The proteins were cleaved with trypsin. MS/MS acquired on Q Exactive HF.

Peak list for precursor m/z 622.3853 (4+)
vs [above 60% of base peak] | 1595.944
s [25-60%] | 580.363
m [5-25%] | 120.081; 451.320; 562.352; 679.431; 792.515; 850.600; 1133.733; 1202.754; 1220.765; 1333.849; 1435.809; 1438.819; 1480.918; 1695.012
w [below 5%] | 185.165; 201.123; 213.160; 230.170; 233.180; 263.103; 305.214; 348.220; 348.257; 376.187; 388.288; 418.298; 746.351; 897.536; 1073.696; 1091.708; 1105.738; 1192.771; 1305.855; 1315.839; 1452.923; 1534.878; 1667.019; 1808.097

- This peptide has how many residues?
  It contains 13 residues.

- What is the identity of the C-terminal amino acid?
  K = lysine.

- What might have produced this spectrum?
  (+304.21)-LK(+304.21)PWSLFDVLVEK(+304.21)
Probability: 99%

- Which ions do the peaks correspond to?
  b8 at 1595.944 | y2 at 580.363 | b5 at 1220.765 | b6 at 1333.849 | b2 at 850.600 | y3 at 679.431 | b9 at 1695.012 | y1 at 451.320 | b5-H2O at 1202.754 | b4 at 1133.733 | immonium F at 120.081 | b7 at 1480.918 | y2-H2O at 562.352 | y4 at 792.515 | b6-H2O at 1315.839 | a9 at 1667.019 | a6 at 1305.855 | internal PWSLFD at 746.351 | a4 at 1105.738 | internal VL-CO at 185.165 | b10 at 1808.097 | b1 at 418.298 | cleaved tag at 305.214 | internal SL at 201.123 | internal FD at 263.103 | a7 at 1452.923 | a5 at 1192.771 | internal LFD at 376.187 | internal VL at 213.160

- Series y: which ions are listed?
  y1, y2, y3 and y4.

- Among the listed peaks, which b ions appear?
  b1, b2, b4, b5, b6, b7, b8, b9 and b10.

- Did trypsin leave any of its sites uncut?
  None present.